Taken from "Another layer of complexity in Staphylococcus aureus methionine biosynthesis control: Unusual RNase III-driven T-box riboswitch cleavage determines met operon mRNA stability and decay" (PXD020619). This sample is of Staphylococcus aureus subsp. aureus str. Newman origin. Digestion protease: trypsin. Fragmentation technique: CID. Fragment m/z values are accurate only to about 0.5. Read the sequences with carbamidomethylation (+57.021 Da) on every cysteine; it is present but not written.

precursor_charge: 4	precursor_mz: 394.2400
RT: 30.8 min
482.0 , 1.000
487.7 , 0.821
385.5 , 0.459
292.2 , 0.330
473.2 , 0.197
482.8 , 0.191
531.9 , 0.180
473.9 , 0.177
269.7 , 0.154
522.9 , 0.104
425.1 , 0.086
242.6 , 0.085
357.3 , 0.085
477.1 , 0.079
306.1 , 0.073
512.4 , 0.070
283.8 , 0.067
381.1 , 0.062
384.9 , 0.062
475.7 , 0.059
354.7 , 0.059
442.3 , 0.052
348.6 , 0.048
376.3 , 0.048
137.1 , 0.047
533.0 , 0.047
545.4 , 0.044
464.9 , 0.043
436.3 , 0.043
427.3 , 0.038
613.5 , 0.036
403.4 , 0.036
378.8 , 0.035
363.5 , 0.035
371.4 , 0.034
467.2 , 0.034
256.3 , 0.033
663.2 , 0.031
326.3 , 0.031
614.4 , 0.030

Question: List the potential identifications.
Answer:
1. IK(+8)VYVNK(+8)VEQTTK(+8) | 99%

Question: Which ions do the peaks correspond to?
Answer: 482.0 y8(2+) or y12-H2O(3+) | 487.7 y12(3+) | 473.2 y8-H2O(2+) | 531.9 y9(2+) | 522.9 y9-H2O(2+) | 425.1 y7(2+) | 357.3 y3 or y6(2+) | 512.4 b4 | 137.1 y1-H2O | 545.4 b9(2+) | 613.5 y10(2+) | 256.3 y2

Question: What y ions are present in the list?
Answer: y2, y7, y9, y10 and y12.

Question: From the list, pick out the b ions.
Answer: b4 and b9.

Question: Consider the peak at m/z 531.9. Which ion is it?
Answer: m/z 531.9: y9(2+), the last 9 residues (VNKVEQTTK), charge 2+.